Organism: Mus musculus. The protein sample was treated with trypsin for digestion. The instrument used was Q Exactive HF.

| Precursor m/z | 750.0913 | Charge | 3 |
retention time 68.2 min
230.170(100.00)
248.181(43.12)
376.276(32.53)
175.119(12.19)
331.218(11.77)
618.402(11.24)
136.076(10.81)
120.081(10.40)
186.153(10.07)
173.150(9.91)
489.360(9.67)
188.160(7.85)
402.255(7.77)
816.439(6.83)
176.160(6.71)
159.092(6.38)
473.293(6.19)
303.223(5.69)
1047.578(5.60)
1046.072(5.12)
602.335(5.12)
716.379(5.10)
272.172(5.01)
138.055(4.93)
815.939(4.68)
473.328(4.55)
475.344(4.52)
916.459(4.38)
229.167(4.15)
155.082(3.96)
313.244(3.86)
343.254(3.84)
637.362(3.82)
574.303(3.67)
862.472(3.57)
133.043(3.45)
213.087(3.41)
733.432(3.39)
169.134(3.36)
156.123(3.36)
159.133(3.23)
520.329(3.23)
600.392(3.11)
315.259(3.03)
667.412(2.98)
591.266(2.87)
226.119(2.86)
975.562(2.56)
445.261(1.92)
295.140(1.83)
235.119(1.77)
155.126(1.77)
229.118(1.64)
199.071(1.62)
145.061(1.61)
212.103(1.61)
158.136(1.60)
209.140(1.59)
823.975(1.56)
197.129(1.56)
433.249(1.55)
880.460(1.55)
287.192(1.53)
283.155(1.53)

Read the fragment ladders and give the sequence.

The precursor ion at m/z 750.0913 carries charge 3+, so its neutral mass is 2247.252 Da.

y series from the C-terminal end, starting value H2O + H+ (19.018):
y1 376.276: +357.258 = K(+229.16)
y2 489.360: +113.084 = L/I
y3 618.402: +129.042 = E
y4 733.432: +115.030 = D
y5 862.472: +129.040 = E
y6 975.562: +113.090 = L/I
Beyond the last y ion, up to the whole peptide (MH+): 1272.70 = residues not identified by this step

Starting from a proton (1.007), the b series reads from the N-terminus:
b1 331.218: +330.211 = T with the terminal +229.16
b2 402.255: +71.037 = A
b3 473.293: +71.038 = A
b4 602.335: +129.042 = E
b5 716.379: +114.044 = N
b7 916.459: +200.080 = possibly A + E (order not shown)

From b 916.459, y 975.562 and the neutral mass: 357.25 = K(+229.16)

Together the steps give [+229.1629]-TAAEN[gap 200.080]K[+229.1629]LEDELK[+229.1629], with each open stretch written as its mass. Any L could be I.

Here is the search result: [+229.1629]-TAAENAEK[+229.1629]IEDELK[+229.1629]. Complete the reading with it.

The gap of 200.080 is AE, calculated 200.080.
The peptide's calculated mass is 2247.257 Da.

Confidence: near certain
Ion assignments: 230.170 -> tag ion, 376.276 -> y_1, 331.218 -> b_1, 618.402 -> y_3, 489.360 -> y_2, 402.255 -> b_2, 816.439 -> b_11 2+ 13C, 473.293 -> b_3, 303.223 -> a_1, 602.335 -> b_4, 716.379 -> b_5, 815.939 -> b_11 2+, 916.459 -> b_7, 637.362 -> b_8 2+, 862.472 -> y_5, 733.432 -> y_4, 600.392 -> y_3-H2O, 975.562 -> y_6, 823.975 -> y_10 2+, 880.460 -> b_12 2+